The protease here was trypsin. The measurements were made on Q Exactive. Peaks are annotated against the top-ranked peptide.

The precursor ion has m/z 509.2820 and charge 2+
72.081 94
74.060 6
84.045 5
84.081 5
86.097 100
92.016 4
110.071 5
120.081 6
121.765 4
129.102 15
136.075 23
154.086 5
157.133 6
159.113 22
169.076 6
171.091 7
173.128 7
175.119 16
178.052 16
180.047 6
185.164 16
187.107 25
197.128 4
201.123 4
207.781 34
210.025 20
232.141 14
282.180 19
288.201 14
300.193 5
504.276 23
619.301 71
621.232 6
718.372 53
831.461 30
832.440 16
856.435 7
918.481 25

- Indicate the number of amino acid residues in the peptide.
  The peptide is 9 residues long.

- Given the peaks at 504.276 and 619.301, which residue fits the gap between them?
  The separation is 115.025, consistent with aspartate (D) at residue mass 115.027.

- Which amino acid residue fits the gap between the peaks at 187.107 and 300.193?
  Subtraction gives 113.086, which matches the residue mass of leucine or isoleucine (L/I) (113.084).

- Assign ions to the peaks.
  86.10 Imm-L/I
72.08 Imm-V
619.30 y5
718.37 y6
831.46 y7
918.48 y8
187.11 b2
504.28 y4
159.11 a2
282.18 b3-H2O
175.12 y1
288.20 y2
173.13 int SL-CO
84.05 Imm-E-H2O
300.19 b3
201.12 int SL

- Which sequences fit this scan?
  VSLVDSELR - high, 99%

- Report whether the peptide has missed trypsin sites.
  None were missed.